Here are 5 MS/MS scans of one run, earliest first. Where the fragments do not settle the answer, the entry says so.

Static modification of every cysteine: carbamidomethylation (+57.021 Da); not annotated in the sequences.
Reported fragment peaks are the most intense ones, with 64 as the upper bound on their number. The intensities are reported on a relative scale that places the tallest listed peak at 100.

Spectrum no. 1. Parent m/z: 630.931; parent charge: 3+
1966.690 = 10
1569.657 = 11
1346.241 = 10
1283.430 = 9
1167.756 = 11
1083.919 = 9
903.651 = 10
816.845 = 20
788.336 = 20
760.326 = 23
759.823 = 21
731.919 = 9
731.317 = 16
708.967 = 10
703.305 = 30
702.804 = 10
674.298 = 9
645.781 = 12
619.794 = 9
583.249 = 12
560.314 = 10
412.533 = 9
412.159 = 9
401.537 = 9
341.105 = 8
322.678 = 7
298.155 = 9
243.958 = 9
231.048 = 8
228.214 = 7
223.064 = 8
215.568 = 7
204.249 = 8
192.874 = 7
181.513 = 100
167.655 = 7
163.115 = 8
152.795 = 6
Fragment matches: y17^2 13C = 760.326; y17^2 = 759.823; y18^2 = 788.336; y19^2 = 816.845; y16^2 = 731.317; y13^2 = 645.781; y15^2 = 702.804; y5 = 560.314; b7-18 = 412.159; y14^2 = 674.298
Likeliest peptide: SGGGGGGGGGGGGGEEEDDAARK [probable]
Theoretical neutral mass: 1889.7736 Da
Protein match: SAC3/GANP/THP3 conserved domain-containing protein (CHLRE_02g143600v5, A0A2K3E3Y1)
Position in protein: 404-426
Observed mass: 1889.771 Da

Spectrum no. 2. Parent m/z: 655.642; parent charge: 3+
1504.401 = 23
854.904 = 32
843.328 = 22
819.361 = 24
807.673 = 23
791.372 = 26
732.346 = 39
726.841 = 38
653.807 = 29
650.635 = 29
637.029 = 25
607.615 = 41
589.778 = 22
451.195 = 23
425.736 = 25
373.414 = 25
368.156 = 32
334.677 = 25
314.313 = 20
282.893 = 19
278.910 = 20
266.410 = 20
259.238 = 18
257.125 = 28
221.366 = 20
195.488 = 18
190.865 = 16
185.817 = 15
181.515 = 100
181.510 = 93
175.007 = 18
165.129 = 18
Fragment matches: y8 = 732.346; y14^2 = 726.841; y16^2 = 854.904; b4-17 = 368.156; b3 = 257.125
Likeliest peptide: AGQQQQQQQAHPAM[Oxidation]GGAGR [uncertain]
Observed mass: 1963.904 Da

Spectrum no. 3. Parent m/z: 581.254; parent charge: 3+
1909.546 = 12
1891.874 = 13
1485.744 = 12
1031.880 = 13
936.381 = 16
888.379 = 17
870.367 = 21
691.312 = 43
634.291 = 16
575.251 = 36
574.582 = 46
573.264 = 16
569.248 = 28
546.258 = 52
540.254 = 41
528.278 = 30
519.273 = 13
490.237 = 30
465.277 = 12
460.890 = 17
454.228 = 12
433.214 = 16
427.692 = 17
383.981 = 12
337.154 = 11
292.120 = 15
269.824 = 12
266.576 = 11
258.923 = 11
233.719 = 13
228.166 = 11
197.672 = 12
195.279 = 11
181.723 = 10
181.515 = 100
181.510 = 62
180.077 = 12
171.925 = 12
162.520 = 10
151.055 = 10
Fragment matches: y9 = 691.312; p-18^3 = 575.251; y6 = 490.237; b13-18 = 870.367; b13 = 888.379; y10^2 = 427.692; y8 = 634.291; y5 = 433.214; y9-18^2 = 337.154
Likeliest peptide: GGSGGGGSISGGGYGSGGGSGGR [uncertain]
Observed mass: 1740.740 Da

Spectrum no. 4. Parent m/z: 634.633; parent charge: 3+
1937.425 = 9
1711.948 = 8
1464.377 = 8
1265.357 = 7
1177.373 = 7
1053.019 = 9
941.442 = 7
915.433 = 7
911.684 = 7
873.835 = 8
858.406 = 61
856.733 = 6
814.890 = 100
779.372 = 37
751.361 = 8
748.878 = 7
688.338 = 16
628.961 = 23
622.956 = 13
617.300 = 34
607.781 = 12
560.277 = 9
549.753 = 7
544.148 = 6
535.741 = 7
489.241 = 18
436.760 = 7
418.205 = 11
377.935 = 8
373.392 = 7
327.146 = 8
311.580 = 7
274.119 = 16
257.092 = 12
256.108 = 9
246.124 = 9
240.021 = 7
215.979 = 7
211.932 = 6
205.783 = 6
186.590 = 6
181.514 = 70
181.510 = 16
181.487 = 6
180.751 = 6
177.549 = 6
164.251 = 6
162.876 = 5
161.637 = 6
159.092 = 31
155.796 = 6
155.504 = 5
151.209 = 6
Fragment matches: y19^2 = 814.890; y20^2 = 858.406; y18^2 = 779.372; y7 = 617.300; Imm-W = 159.092; p-17^3 = 628.961; y5 = 489.241; y8 = 688.338; b2 = 274.119; b13^2 = 607.781; y4 = 418.205; b2-18 = 256.108; y6 = 560.277; a2 = 246.124; b3-18 = 327.146
Likeliest peptide: WSAGSERPSAGGAAGAAAGDR [probable]
Theoretical neutral mass: 1900.8776 Da
Protein match: Uncharacterized protein (CHLRE_17g740300v5, A0A2K3CRP2)
Position in protein: 247-267
Observed mass: 1900.877 Da

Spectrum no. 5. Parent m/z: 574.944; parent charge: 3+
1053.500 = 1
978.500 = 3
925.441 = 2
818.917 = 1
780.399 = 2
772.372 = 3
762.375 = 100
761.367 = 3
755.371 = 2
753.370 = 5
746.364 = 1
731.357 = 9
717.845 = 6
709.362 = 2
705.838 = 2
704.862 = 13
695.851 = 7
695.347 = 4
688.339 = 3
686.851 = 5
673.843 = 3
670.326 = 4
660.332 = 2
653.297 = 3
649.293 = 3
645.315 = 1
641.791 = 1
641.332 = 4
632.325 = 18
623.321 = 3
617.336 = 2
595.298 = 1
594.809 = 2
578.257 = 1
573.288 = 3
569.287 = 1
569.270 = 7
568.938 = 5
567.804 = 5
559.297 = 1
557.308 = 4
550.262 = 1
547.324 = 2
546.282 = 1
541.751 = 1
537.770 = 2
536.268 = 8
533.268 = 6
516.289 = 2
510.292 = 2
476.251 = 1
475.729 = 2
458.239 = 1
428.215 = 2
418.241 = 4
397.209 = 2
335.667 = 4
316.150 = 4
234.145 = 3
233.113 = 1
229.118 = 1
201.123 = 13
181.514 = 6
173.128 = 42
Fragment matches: b7 = 762.375; int LS-28 = 173.128; int LS = 201.123; p-17^3 = 569.270; y5 = 533.268; p-18^3 = 568.938; y6 = 670.326; y4 = 418.241; y6^2 = 335.667; y10^2 = 573.288; b6 = 649.293; b11^2 = 653.297; b8 = 925.441; y9^2 = 537.770; b5 = 578.257; b9 = 1053.500; a5 = 550.262; int ALYQ = 476.251
Likeliest peptide: [Gln->pyro-Glu]-QELSHALYQHDAATR [probable]
Theoretical neutral mass: 1721.8121 Da
Protein match: Pre-mRNA-processing factor 19 (CHLRE_02g073650v5, A8I9S6)
Position in protein: 99-113
Observed mass: 1721.810 Da
Probable second peptide in the scan: DPVKHMNQMMLYSK/3 at m/z 574.61, with y2 = 234.145; y3 = 397.209; y4 = 510.292; y5 = 641.332; y6 = 772.372

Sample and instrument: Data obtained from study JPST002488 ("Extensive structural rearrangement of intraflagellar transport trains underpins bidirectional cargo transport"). The sample analysed here came from Chlamydomonas reinhardtii. Experimental condition: strain: CC-4422 (dhc1b-3, mt+); genotype: dhc1b-3 temperature-sensitive dynein-2 heavy chain mutant; material: cilia; treatment: 34 °C for 10 hours, in situ DSSO cross-linking; medium: Tris-acetate-phosphate (TAP); extract: DSSO cross-linked peptides, size exclusion chromatography fraction; fraction: SEC B12. Protease: trypsin. The instrument was Orbitrap Eclipse.